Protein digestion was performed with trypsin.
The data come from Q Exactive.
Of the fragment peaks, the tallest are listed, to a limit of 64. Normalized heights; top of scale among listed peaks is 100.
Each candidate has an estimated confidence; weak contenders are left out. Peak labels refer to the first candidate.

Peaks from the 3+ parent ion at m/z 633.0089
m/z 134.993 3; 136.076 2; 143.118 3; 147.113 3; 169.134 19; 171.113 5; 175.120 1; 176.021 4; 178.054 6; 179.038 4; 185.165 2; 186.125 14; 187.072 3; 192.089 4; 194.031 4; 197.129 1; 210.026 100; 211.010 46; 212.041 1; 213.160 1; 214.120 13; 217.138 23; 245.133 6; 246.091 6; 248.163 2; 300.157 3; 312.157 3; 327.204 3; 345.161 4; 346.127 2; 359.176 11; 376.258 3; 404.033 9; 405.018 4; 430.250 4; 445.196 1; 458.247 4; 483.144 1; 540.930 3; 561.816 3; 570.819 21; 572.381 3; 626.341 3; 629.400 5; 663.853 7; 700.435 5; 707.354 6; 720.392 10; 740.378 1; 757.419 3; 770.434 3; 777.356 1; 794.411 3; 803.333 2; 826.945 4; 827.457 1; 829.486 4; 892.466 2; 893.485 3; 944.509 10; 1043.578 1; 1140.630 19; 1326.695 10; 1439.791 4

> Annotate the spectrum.
147.113 y1
248.163 y2
376.258 y3
572.381 y5
629.400 y6
700.435 y7
829.486 y8
944.509 y9
1043.578 y10
1140.630 y11
570.819 y11^2+
1326.695 y13
663.853 y13^2+
1439.791 y14
720.392 y14^2+
826.945 y16^2+
892.466 y17^2+
245.133 b2
359.176 b3
458.247 b4
561.816 y11-H2O^2+
626.341 y12-H2O^2+
740.378 b7-NH3
217.138 a2
430.250 a4
300.157 int(IGE)
312.157 int(PVD)
327.204 int(NVI)
345.161 int(MNV)

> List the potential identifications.
IMNVIGEPVDEAGPVKTK
Confidence: 99%
Not ruled out: none